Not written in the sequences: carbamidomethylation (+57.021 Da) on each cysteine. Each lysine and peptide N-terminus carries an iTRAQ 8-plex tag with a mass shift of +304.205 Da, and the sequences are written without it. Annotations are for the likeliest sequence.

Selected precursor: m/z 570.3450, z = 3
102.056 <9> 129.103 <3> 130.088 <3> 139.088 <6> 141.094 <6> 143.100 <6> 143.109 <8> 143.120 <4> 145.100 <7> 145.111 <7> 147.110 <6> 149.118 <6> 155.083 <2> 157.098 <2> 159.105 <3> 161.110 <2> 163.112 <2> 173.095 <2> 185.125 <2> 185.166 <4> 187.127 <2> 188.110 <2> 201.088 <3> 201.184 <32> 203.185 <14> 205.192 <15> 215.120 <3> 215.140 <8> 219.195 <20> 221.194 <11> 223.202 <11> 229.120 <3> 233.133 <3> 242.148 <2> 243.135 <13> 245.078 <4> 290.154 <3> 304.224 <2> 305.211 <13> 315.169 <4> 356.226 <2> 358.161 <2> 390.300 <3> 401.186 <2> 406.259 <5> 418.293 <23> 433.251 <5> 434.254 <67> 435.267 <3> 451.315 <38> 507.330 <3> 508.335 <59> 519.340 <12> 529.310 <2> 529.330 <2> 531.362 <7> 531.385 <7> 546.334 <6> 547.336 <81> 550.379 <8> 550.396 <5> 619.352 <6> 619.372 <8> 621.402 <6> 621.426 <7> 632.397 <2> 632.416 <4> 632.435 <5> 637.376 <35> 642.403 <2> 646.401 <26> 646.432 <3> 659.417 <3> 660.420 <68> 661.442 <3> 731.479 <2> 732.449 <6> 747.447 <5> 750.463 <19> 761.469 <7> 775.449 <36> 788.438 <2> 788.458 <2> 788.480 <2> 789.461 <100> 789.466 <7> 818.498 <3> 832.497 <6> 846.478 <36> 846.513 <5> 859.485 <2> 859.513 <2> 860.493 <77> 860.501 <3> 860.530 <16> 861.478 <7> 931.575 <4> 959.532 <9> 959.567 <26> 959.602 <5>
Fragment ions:
451.32: y1
508.34: y2
637.38: y3
750.46: y4
434.25: b1
547.34: b2
660.42: b3
789.47: b4
860.50: b5
959.57: b6
619.37: y3-H2O
732.45: y4-H2O
832.50: y5-NH3
529.33: b2-H2O
642.40: b3-H2O
406.26: a1
519.34: a2
761.47: a4
931.58: a6
102.06: imm E
305.21: tag ion
Plausible peptides:
1. ELLEAVLEGK, 99%
Chemical formula: C63[13C]14H133N17[15N]2O23; Calculated monoisotopic mass: 1708.0232 Da; Precursor mass error: -5.9 ppm; Explained intensity: 41%; Protein: Cingulin (CGN, A0ABI8AER9); Residues: 483-492; Residues whose order the peaks leave open: none

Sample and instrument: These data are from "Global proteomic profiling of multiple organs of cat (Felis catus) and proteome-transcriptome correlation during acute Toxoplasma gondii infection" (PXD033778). This sample is of Felis catus origin. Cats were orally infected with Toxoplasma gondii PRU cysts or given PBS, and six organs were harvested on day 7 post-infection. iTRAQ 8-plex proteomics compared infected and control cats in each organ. Sample details: time: 7 days post-infection. Cleaved with trypsin. Acquisition instrument: TripleTOF 5600.